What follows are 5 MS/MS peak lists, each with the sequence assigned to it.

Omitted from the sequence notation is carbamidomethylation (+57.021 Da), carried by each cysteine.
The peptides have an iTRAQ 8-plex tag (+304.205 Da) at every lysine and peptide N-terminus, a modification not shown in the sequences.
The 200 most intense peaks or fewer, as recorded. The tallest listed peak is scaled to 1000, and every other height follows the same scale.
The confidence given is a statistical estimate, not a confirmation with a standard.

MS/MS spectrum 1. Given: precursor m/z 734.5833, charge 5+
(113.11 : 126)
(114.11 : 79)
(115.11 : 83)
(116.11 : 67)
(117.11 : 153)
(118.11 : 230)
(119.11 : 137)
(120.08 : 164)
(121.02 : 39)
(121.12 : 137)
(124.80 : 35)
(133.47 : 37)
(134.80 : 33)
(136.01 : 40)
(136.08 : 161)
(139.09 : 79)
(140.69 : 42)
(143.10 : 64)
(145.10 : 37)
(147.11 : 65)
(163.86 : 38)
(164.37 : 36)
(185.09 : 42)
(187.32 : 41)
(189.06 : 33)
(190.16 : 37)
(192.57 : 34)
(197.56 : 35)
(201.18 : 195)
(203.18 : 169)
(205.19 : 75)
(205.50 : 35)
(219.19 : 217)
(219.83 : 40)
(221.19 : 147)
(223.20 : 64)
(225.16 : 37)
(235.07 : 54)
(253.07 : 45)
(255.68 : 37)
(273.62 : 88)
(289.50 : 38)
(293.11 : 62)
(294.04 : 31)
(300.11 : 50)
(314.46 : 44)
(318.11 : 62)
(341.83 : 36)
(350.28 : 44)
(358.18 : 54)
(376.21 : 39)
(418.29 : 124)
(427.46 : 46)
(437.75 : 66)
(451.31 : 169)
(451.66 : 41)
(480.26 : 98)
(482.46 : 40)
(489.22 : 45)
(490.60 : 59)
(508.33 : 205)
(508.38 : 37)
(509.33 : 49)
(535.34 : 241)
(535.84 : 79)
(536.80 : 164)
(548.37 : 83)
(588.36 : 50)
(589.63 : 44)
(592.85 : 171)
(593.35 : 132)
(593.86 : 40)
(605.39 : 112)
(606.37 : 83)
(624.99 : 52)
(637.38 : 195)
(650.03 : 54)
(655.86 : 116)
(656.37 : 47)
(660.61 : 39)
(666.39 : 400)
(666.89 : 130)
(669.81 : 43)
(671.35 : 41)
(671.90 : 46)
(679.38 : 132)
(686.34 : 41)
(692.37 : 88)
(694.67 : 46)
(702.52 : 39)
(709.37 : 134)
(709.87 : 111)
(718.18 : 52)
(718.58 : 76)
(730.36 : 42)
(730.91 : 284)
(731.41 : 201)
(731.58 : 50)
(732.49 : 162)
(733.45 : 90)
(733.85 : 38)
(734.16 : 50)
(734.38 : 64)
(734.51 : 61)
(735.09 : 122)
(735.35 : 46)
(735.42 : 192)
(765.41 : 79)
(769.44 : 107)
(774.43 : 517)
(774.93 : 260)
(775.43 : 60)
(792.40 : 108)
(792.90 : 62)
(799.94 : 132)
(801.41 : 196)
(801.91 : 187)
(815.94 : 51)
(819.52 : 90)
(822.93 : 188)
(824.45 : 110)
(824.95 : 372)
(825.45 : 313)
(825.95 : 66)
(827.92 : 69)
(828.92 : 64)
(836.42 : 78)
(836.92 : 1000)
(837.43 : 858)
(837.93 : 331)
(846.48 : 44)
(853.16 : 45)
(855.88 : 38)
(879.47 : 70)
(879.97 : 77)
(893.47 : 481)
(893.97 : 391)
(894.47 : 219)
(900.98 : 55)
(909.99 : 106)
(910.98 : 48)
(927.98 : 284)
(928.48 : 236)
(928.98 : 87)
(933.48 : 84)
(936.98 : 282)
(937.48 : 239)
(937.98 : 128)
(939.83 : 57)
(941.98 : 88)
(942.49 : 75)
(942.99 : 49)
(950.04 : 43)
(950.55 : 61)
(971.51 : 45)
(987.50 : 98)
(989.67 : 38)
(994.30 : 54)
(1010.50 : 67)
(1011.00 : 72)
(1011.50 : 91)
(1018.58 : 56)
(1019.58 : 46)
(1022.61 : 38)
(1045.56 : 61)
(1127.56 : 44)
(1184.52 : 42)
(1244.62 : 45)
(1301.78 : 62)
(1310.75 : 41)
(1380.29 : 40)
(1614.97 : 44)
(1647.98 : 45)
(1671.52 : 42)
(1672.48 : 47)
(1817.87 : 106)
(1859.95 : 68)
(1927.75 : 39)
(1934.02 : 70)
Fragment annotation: 451.31 = y1, 508.33 = y2, 637.38 = y3, 535.34 = y4(2+), 592.85 = y5(2+), 666.39 = y6(2+), 730.91 = y7(2+), 774.43 = y8(2+), 824.95 = y9(2+), 941.98 = y11(2+), 418.29 = b1, 606.37 = b3, 769.44 = b4, 1045.56 = b6, 709.37 = b9(2+), 801.41 = b11(2+), 836.92 = b12(2+), 893.47 = b13(2+), 936.98 = b14(2+), 1010.50 = b15(2+), 765.41 = y8-18(2+), 815.94 = y9-18(2+), 909.99 = y11-64(2+), 933.48 = y11-17(2+), 588.36 = b3-18, 792.40 = b11-18(2+), 827.92 = b12-18(2+), 927.98 = b14-18(2+), 734.38 = p(5+), 185.09 = int. PS, 235.07 = int. SM(ox), 300.11 = int. DPS, 824.45 = int. EFDK, 136.08 = imm. Y, 113.11 = reporter ion, 114.11 = reporter ion, 115.11 = reporter ion, 116.11 = reporter ion, 117.11 = reporter ion, 118.11 = reporter ion, 119.11 = reporter ion, 121.12 = reporter ion, 509.33 = y2+i, 535.84 = y4(2+)+i, 593.35 = y5(2+)+i, 593.86 = y5(2+)+2i, 666.89 = y6(2+)+i, 709.87 = b9(2+)+i, 731.41 = y7(2+)+i, 774.93 = y8(2+)+i, 775.43 = y8(2+)+2i, 792.90 = b11-18(2+)+i, 801.91 = b11(2+)+i, 825.45 = y9(2+)+i, 825.95 = y9(2+)+2i, 837.43 = b12(2+)+i, 837.93 = b12(2+)+2i, 893.97 = b13(2+)+i, 894.47 = b13(2+)+2i, 928.48 = b14-18(2+)+i, 928.98 = b14-18(2+)+2i, 937.48 = b14(2+)+i, 937.98 = b14(2+)+2i, 942.49 = y11(2+)+i, 942.99 = y11(2+)+2i, 1011.00 = b15(2+)+i, 1011.50 = b15(2+)+2i
ID: LTSYFETRDPSALSM(ox)TSEFDKEGK via the M+1 peak
Match probability: 99%
Cleavages seen: 18 of 23
Stretches of unproven order: T2-S3, F5-E6, T7-D9, P10-S11

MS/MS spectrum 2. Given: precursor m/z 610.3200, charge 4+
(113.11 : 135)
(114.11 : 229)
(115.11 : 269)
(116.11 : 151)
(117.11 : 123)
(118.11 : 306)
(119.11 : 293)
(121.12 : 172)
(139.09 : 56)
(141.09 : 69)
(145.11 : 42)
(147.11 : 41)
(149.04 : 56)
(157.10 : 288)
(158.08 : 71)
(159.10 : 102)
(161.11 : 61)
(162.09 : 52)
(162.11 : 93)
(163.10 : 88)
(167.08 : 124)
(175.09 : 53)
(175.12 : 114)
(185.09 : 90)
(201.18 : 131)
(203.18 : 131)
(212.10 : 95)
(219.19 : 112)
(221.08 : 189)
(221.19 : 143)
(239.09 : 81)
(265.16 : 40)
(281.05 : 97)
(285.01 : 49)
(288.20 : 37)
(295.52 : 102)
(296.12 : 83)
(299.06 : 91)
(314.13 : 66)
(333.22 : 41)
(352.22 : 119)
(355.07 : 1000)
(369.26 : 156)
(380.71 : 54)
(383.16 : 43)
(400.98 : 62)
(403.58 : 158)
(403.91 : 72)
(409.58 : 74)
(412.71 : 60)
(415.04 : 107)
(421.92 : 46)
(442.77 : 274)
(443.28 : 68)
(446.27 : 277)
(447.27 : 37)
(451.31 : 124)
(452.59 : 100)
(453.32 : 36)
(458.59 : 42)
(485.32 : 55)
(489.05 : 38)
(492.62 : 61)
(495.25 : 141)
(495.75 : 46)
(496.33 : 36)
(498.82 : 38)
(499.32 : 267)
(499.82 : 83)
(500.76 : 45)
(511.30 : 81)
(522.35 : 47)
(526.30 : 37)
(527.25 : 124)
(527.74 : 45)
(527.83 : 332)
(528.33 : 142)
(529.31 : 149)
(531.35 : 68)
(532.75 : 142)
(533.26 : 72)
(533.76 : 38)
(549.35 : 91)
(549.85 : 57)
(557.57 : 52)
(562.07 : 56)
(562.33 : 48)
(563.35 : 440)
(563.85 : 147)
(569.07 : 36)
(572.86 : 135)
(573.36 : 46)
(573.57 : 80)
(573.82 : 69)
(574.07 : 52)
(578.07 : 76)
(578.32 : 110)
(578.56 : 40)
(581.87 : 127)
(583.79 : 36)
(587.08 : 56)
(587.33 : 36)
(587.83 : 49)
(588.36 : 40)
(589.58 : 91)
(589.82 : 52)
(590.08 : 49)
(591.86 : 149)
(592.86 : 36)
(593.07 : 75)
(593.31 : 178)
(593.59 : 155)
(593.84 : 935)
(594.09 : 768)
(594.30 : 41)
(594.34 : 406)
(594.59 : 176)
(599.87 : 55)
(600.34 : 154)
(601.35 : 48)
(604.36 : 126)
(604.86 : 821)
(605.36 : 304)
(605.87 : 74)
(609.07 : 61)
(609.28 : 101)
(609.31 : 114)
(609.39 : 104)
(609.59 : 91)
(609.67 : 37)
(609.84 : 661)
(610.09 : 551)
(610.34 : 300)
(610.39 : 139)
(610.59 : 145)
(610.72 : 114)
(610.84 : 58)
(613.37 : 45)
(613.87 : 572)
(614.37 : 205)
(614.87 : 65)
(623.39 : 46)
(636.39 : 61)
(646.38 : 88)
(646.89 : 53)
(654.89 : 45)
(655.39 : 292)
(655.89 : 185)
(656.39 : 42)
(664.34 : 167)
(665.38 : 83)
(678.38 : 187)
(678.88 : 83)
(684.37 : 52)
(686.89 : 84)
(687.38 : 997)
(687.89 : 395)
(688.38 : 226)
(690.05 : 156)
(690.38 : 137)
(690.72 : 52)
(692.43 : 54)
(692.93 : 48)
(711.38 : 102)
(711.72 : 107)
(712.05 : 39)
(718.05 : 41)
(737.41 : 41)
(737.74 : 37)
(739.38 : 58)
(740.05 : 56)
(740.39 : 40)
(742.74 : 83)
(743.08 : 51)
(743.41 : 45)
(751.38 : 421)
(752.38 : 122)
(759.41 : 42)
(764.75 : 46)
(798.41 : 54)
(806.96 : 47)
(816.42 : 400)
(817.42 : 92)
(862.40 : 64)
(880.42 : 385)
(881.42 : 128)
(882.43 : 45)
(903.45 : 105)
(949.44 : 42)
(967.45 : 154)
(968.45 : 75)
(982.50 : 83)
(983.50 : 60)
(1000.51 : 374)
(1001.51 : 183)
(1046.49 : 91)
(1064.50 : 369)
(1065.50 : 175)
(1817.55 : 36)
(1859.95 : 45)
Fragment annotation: 175.12 = y1, 288.20 = y2, 446.27 = y4, 593.31 = y5, 664.34 = y6, 751.38 = y7, 880.42 = y8, 967.45 = y9, 1064.50 = y10, 532.75 = y10(2+), 369.26 = b1(2+), 442.77 = b2(2+), 499.32 = b3(2+), 527.83 = b4(2+), 563.35 = b5(2+), 613.87 = b6(2+), 687.38 = b7(2+), 529.31 = y5-64, 600.34 = y6-64, 816.42 = y8-64, 862.40 = y8-18, 903.45 = y9-64, 949.44 = y9-18, 1000.51 = y10-64, 1046.49 = y10-18, 500.76 = y10-64(2+), 604.86 = b6-18(2+), 678.38 = b7-18(2+), 296.12 = int. PSE-18, 314.13 = int. PSE, 113.11 = reporter ion, 114.11 = reporter ion, 115.11 = reporter ion, 116.11 = reporter ion, 117.11 = reporter ion, 118.11 = reporter ion, 119.11 = reporter ion, 121.12 = reporter ion, 443.28 = b2(2+)+i, 447.27 = y4+i, 499.82 = b3(2+)+i, 528.33 = b4(2+)+i, 533.26 = y10(2+)+i, 533.76 = y10(2+)+2i, 563.85 = b5(2+)+i, 601.35 = y6-64+i, 605.36 = b6-18(2+)+i, 605.87 = b6-18(2+)+2i, 614.37 = b6(2+)+i, 614.87 = b6(2+)+2i, 678.88 = b7-18(2+)+i, 687.89 = b7(2+)+i, 688.38 = b7(2+)+2i, 752.38 = y7+i, 817.42 = y8-64+i, 881.42 = y8+i, 882.43 = y8+2i, 968.45 = y9+i, 1001.51 = y10-64+i, 1065.50 = y10+i
ID: KM(ox)LGATM(ox)PSESAM(ox)GTIR via the M+1 peak
Match probability: 99%
Cleavages seen: 15 of 16
Stretches of unproven order: G14-T15

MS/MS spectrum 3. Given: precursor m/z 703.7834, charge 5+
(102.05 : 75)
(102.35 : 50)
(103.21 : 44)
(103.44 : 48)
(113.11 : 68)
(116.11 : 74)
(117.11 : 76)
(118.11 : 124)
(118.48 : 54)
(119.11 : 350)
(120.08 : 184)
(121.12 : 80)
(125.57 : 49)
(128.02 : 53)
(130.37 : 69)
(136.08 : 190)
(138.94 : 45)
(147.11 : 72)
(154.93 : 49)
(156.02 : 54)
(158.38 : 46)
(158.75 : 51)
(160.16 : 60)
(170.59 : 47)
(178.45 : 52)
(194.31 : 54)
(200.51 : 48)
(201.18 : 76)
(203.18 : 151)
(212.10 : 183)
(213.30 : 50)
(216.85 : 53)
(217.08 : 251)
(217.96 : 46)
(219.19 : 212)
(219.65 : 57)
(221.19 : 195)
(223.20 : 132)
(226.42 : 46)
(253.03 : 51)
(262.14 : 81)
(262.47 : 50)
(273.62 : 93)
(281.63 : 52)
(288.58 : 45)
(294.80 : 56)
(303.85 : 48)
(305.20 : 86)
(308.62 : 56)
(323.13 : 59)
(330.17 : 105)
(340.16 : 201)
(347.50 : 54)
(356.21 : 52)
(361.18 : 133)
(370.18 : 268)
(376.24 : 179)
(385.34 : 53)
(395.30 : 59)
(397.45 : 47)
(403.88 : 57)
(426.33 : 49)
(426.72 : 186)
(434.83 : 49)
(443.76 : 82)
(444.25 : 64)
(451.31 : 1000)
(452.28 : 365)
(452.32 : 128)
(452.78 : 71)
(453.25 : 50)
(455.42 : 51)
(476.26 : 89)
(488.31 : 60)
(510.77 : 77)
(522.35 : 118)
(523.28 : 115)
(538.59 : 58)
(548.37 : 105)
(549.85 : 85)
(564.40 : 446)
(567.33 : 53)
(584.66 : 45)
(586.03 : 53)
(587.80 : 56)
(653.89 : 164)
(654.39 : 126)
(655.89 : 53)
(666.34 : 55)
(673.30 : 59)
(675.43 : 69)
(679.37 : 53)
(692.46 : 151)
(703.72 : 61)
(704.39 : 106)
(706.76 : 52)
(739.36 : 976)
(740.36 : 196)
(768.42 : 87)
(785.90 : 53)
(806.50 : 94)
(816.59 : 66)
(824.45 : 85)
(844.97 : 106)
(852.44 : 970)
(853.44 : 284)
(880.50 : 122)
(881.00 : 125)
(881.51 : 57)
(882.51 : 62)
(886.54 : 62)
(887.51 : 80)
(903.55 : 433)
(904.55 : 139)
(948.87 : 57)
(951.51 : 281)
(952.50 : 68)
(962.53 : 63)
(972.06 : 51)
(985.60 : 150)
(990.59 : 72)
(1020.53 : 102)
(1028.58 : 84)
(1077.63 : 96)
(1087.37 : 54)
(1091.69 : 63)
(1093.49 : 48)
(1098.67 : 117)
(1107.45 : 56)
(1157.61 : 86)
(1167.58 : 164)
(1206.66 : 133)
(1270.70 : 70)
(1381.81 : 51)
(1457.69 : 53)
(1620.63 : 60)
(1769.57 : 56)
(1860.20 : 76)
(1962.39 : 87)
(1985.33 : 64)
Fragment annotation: 451.31 = y1, 564.40 = y2, 692.46 = y3, 806.50 = y4, 903.55 = y5, 452.28 = y5(2+), 990.59 = y6, 1206.66 = y8, 376.24 = b1, 523.28 = b2, 739.36 = b4, 852.44 = b5, 951.51 = b6, 1167.58 = b8, 675.43 = y3-17, 443.76 = y5-17(2+), 887.51 = b6-64, 1020.53 = b7-18, 824.45 = a5, 212.10 = int. PN, 217.08 = int. TD, 330.17 = int. TDL, 340.16 = int. PNQ, 453.25 = int. PNQL, 768.42 = int. GYDK, 102.05 = imm. E, 136.08 = imm. Y, 113.11 = reporter ion, 116.11 = reporter ion, 117.11 = reporter ion, 118.11 = reporter ion, 119.11 = reporter ion, 121.12 = reporter ion, 452.32 = y1+i, 452.78 = y5(2+)+i, 740.36 = b4+i, 853.44 = b5+i, 904.55 = y5+i, 952.50 = b6+i
ID: AM(ox)TDLVSELGYDKFLESSPNQLK via the M+1 peak
Match probability: 99%
Cleavages seen: 13 of 22
Stretches of unproven order: T3-D4, S7-E8, L9-L15, E16-S17

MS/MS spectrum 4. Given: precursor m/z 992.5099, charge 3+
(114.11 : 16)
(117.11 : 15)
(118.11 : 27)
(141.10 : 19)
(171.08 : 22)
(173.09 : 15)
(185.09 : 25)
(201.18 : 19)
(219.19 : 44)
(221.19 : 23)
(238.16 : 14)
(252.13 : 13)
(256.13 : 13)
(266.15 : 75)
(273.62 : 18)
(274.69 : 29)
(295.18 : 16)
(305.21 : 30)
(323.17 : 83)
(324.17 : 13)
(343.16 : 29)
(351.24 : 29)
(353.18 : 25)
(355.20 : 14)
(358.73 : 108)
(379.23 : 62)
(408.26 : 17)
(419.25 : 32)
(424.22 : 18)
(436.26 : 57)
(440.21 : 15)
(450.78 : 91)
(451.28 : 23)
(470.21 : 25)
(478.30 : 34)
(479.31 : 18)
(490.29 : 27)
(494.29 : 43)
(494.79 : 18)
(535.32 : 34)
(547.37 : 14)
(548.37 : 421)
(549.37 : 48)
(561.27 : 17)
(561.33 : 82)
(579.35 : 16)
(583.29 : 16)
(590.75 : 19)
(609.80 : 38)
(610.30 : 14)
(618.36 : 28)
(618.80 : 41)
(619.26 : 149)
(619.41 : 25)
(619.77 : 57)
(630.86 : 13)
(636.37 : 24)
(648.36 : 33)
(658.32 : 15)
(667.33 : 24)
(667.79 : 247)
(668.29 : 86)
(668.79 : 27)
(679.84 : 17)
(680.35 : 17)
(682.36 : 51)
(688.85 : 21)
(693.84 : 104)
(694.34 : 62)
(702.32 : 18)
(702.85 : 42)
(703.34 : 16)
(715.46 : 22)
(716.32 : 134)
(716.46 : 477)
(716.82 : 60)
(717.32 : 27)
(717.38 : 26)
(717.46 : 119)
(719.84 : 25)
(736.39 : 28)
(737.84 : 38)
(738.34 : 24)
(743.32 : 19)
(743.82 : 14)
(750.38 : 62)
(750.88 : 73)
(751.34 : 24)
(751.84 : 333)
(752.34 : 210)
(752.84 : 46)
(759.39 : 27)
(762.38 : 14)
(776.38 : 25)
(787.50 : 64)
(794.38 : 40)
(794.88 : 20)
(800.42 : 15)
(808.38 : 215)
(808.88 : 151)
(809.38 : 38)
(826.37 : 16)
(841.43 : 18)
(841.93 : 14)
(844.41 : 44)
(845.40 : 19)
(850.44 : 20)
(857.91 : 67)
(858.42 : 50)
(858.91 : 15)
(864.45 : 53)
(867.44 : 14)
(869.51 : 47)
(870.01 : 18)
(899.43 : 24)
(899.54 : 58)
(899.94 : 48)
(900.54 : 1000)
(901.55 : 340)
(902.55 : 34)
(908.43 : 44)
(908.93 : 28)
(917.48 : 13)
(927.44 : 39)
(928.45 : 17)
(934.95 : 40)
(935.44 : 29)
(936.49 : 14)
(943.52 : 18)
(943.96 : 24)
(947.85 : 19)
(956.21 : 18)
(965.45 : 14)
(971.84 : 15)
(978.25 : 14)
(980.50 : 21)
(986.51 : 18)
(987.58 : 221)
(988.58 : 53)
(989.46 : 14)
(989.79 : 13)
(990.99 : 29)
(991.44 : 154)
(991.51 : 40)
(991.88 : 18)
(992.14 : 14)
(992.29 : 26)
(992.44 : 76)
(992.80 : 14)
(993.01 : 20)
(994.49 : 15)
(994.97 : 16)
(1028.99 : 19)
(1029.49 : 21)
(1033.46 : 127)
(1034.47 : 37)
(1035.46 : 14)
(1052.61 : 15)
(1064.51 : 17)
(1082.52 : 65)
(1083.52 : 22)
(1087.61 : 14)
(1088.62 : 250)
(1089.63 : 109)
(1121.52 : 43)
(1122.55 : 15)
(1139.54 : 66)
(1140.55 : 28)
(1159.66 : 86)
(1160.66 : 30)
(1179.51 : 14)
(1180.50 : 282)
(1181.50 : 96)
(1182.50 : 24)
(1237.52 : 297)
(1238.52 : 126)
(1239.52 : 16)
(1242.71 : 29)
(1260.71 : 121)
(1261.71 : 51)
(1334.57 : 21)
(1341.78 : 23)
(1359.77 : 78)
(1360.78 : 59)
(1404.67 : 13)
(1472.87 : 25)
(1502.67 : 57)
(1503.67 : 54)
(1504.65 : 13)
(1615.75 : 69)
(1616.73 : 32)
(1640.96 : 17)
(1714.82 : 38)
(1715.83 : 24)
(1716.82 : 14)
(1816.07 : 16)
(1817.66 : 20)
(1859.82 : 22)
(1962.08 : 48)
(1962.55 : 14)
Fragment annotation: 548.37 = y2, 274.69 = y2(2+), 619.41 = y3, 716.46 = y4, 358.73 = y4(2+), 787.50 = y5, 900.54 = y6, 450.78 = y6(2+), 987.58 = y7, 494.29 = y7(2+), 1088.62 = y8, 1159.66 = y9, 1260.71 = y10, 630.86 = y10(2+), 1359.77 = y11, 1472.87 = y12, 1640.96 = y14, 869.51 = y15(2+), 419.25 = b1, 490.29 = b2, 561.33 = b3, 648.36 = b4, 1033.46 = b7, 1180.50 = b8, 1237.52 = b9, 1334.57 = b10, 1502.67 = b12, 1615.75 = b13, 1714.82 = b14, 1242.71 = y10-18, 1341.78 = y11-18, 717.38 = b5-98, 864.45 = b6-98, 1082.52 = b8-98, 1139.54 = b9-98, 173.09 = int. TA, 185.09 = int. P(ox)A, 252.13 = int. GPP, 266.15 = int. PPA, 323.17 = int. GPPA, 353.18 = int. P(ox)APA, 379.23 = int. PPAI, 478.30 = int. PPAIV, 579.35 = int. PPAIVT, 305.21 = cleaved tag, 114.11 = reporter ion, 117.11 = reporter ion, 118.11 = reporter ion, 324.17 = int. GPPA+i, 451.28 = y6(2+)+i, 479.31 = int. PPAIV+i, 494.79 = y7(2+)+i, 549.37 = y2+i, 870.01 = y15(2+)+i, 901.55 = y6+i, 902.55 = y6+2i, 988.58 = y7+i, 1034.47 = b7+i, 1035.46 = b7+2i, 1083.52 = b8-98+i, 1089.63 = y8+i, 1140.55 = b9-98+i, 1160.66 = y9+i, 1181.50 = b8+i, 1182.50 = b8+2i, 1238.52 = b9+i, 1239.52 = b9+2i, 1261.71 = y10+i, 1360.78 = y11+i, 1503.67 = b12+i, 1504.65 = b12+2i, 1616.73 = b13+i, 1715.83 = b14+i, 1716.82 = b14+2i
ID: NAASS(ph)FAM(ox)GPPAIVTATSP(ox)APAPK via the M+1 peak
Match probability: 95%
Could also be: NAAS(ph)SFAM(ox)GPPAIVTATSP(ox)APAPK via the M+1 peak, probability 5%
The fragments leave the site open.
Cleavages seen: 19 of 23
Stretches of unproven order: S5-A7, P11-A12, P23-K24

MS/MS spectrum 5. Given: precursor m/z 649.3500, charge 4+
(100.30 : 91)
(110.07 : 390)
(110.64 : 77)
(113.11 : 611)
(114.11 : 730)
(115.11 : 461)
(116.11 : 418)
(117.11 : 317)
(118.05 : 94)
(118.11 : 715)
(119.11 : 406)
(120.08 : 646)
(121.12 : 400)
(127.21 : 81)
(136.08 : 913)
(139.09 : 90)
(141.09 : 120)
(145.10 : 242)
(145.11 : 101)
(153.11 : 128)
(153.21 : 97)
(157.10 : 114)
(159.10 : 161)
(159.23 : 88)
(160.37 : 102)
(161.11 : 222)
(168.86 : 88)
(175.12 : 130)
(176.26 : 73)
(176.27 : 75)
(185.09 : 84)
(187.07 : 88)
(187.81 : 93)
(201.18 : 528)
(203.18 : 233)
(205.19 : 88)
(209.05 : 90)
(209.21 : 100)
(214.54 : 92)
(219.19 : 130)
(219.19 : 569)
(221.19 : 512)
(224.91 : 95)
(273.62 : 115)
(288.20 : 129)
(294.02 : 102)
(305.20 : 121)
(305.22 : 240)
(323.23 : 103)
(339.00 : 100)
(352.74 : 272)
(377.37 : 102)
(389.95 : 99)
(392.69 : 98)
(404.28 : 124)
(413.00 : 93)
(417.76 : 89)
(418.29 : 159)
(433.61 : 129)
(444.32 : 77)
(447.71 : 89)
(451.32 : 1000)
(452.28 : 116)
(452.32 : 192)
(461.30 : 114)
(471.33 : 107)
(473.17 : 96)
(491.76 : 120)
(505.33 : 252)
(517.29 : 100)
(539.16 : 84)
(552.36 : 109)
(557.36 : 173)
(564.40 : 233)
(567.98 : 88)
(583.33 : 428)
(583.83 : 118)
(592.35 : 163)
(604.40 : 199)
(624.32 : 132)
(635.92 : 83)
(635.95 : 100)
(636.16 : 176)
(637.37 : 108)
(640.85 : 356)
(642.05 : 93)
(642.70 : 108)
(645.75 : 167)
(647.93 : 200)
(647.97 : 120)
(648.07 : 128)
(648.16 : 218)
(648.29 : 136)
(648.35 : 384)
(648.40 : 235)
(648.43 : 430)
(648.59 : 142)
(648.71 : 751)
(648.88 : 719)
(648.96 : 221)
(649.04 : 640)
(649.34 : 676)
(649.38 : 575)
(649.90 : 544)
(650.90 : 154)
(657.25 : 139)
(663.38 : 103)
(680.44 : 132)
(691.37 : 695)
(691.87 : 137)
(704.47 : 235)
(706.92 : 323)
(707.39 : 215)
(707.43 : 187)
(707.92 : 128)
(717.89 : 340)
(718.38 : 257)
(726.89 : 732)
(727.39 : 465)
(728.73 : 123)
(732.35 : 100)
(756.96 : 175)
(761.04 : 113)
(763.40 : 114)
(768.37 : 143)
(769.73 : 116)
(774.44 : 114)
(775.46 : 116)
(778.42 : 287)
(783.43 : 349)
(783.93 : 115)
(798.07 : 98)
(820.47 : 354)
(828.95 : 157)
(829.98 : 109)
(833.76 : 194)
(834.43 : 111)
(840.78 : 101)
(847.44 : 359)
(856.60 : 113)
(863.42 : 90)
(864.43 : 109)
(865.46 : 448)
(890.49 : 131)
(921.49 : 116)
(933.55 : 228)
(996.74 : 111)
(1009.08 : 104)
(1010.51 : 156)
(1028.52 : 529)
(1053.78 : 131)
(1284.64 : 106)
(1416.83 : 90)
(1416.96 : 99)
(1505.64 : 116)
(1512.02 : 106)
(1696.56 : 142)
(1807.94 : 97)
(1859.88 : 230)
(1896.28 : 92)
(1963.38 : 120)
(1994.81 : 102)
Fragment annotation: 175.12 = y1, 704.47 = y3, 352.74 = y3(2+), 583.33 = y8(2+), 640.85 = y9(2+), 691.37 = y10(2+), 726.89 = y11(2+), 783.43 = y12(2+), 505.33 = b2, 592.35 = b3, 778.42 = b5, 865.46 = b6, 1028.52 = b7, 717.89 = y11-18(2+), 847.44 = b6-18, 1010.51 = b7-18, 136.08 = imm. Y, 305.22 = cleaved tag, 113.11 = reporter ion, 114.11 = reporter ion, 115.11 = reporter ion, 116.11 = reporter ion, 117.11 = reporter ion, 118.11 = reporter ion, 119.11 = reporter ion, 121.12 = reporter ion, 583.83 = y8(2+)+i, 691.87 = y10(2+)+i, 718.38 = y11-18(2+)+i, 727.39 = y11(2+)+i, 783.93 = y12(2+)+i
ID: SLSGESYLATDFAGADPKR via the M+1 peak
Match probability: 99%
Cleavages seen: 11 of 18
Stretches of unproven order: S1-L2, G4-E5, F12-D16, P17-K18

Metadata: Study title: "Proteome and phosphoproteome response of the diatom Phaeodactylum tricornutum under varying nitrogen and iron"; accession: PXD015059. Species: Phaeodactylum tricornutum. The mass spectrometer used for acquisition was LTQ Orbitrap Velos.